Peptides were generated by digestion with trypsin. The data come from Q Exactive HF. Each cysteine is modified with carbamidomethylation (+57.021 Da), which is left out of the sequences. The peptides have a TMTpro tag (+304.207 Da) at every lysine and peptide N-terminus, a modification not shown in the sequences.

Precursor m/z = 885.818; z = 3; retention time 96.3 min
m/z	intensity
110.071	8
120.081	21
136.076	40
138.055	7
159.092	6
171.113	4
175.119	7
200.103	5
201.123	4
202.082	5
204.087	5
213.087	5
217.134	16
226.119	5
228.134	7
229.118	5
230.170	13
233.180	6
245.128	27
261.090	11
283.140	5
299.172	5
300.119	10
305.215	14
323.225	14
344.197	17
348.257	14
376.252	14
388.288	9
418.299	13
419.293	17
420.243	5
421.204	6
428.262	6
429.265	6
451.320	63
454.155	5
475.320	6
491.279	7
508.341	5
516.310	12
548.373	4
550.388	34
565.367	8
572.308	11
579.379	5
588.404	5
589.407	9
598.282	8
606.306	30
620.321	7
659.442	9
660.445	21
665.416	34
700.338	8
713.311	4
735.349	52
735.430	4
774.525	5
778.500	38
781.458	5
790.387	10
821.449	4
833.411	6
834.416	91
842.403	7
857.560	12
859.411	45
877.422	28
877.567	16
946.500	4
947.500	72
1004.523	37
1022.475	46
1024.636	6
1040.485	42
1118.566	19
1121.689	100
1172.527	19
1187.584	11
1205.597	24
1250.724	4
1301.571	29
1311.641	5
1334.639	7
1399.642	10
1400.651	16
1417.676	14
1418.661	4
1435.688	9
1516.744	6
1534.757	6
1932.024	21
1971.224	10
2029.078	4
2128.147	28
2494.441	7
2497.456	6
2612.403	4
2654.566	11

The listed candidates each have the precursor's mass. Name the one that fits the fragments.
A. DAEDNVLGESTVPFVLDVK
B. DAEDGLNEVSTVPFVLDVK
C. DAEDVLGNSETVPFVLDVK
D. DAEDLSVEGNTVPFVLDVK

It's C: DAEDVLGNSETVPFVLDVK.

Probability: 0.99
Explained peaks:
ion	m/z
imm. F	120.081
internal LG	171.113
internal TV	201.123
internal NS	202.082
internal PF-CO	217.134
internal LD	229.118
internal PF	245.128
intact tag	305.215
internal VPF	344.197
b1	420.243
y1	451.320
b2	491.279
y2	550.388
internal PFVLD	572.308
b3	620.321
y3	665.416
b4	735.349
y4	778.500
b5	834.416
y5	877.567
b6	947.500
b7	1004.523
y6	1024.636
b8	1118.566
y7	1121.689
b9-H2O	1187.584
b9	1205.597
b10	1334.639
b11-H2O	1417.676
b11-NH3	1418.661
b11	1435.688
b12-H2O	1516.744
b12	1534.757